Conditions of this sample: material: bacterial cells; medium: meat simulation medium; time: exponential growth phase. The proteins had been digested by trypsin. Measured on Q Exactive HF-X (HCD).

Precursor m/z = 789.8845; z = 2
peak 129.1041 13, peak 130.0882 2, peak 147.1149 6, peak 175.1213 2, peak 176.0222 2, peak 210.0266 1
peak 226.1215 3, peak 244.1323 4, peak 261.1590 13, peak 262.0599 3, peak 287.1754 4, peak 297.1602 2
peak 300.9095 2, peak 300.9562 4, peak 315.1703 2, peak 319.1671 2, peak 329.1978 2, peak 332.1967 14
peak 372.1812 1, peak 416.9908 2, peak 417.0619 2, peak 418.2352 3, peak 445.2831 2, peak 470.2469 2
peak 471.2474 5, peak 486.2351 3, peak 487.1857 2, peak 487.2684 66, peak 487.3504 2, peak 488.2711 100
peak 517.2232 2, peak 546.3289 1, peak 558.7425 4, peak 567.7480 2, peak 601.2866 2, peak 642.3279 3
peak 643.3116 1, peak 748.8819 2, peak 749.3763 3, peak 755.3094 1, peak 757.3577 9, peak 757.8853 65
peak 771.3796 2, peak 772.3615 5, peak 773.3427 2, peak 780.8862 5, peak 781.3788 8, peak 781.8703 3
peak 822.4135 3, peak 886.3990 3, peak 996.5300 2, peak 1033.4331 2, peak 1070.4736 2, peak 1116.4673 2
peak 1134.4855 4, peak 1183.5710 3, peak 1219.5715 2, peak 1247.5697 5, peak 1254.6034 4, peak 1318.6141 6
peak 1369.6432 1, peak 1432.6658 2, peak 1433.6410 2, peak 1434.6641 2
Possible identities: {"AREEGVDEM[Oxidation]TIANK": 0.99}
Modifications: oxidation on M9
Chemical formula: C63H107N19O26S
Precursor neutral mass: 1577.754 Da
Ion assignments: 147.1149 [y1], 261.1590 [y2], 332.1967 [y3], 445.2831 [y4], 546.3289 [y5], 822.4135 [y7], 486.2351 [b4], 642.3279 [b6], 757.3577 [b7], 886.3990 [b8], 1033.4331 [b9], 517.2232 [b9++], 1134.4855 [b10], 567.7480 [b10++], 1247.5697 [b11], 1318.6141 [b12], 1432.6658 [b13], 129.1041 [y1-H2O], 130.0882 [y1-NH3], 244.1323 [y2-NH3], 315.1703 [y3-NH3], 1116.4673 [b10-H2O], 558.7425 [b10-H2O++], 1183.5710 [b11-CH4SO], 1254.6034 [b12-CH4SO], 329.1978 [a3], 1219.5715 [a11], 757.8853 [p-CH4SO++], 780.8862 [p-H2O++], 781.3788 [p-NH3++]